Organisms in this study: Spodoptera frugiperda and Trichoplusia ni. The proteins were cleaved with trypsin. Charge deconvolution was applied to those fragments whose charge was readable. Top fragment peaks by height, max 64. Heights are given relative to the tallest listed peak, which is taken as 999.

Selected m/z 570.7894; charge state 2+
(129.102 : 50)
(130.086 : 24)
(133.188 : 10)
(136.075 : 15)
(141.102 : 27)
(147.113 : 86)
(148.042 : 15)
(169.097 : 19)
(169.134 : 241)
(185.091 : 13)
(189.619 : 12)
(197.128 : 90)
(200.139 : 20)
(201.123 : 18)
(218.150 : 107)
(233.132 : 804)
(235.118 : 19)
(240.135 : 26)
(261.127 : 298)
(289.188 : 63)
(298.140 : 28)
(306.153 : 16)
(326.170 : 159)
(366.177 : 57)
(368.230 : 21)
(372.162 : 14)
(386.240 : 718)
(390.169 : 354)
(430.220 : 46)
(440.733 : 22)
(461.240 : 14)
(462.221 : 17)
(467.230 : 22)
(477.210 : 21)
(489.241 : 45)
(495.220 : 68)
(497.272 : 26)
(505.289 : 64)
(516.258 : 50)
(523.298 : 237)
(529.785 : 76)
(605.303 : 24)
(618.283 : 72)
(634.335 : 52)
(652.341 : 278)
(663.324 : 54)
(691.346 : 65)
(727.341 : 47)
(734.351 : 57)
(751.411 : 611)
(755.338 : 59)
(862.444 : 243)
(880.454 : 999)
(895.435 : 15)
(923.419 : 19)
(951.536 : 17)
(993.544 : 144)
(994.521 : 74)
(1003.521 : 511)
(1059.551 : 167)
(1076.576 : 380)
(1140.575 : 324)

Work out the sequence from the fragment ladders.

The neutral mass of the precursor (m/z 570.7894, 2+) is 1139.564 Da.

y series, C-terminal end first, starting from the mass of water plus a proton (19.018):
y1 147.113: +128.095 = K
y2 218.150: +71.037 = A
y3 289.188: +71.038 = A
y4 386.240: +97.052 = P
y5 523.298: +137.058 = H
y6 652.341: +129.043 = E
y7 751.411: +99.070 = V
y8 880.454: +129.043 = E
y9 993.544: +113.090 = L/I
Last y ion to MH+: 147.03 = M(+15.99)

Reading the b ions from the N-terminus, with a proton (1.007) as the start:
b2 261.127: +260.120 = a gap (could be L/I + M(+15.99), or P + Y, in either order)
b3 390.169: +129.042 = E
b4 489.241: +99.072 = V
b5 618.283: +129.042 = E
b6 755.338: +137.055 = H
b8 923.419: +168.081 = a gap (could be A + P, in either order)
MH+ - H2O - last b ion: 199.14 = a gap (could be A + K, in either order)

The assignment is M[+15.9949]LEVEHPAAK, and calculation gives its mass as 1139.564 Da. Telling L from I takes more than these masses.

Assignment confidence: very strong, 99%
Identified fragments: 147.113 (y1) | 218.150 (y2) | 289.188 (y3) | 386.240 (y4) | 523.298 (y5) | 652.341 (y6) | 751.411 (y7) | 880.454 (y8) | 440.733 (y8++) | 993.544 (y9) | 497.272 (y9++) | 261.127 (b2) | 390.169 (b3) | 489.241 (b4) | 618.283 (b5) | 755.338 (b6) | 923.419 (b8) | 462.221 (b8++) | 129.102 (y1-H2O) | 130.086 (y1-NH3) | 200.139 (y2-H2O) | 201.123 (y2-NH3) | 368.230 (y4-H2O) | 634.335 (y6-H2O) | 862.444 (y8-H2O) | 197.128 (b2-CH4SO) | 326.170 (b3-CH4SO) | 372.162 (b3-H2O) | 691.346 (b6-CH4SO) | 233.132 (a2) | 461.240 (a4) | 727.341 (a6) | 895.435 (a8) | 1140.575 (precursor) | 141.102 (internal PA-CO) | 169.097 (internal PA) | 235.118 (internal HP) | 240.135 (internal PAA) | 366.177 (internal VEH) | 495.220 (internal EVEH)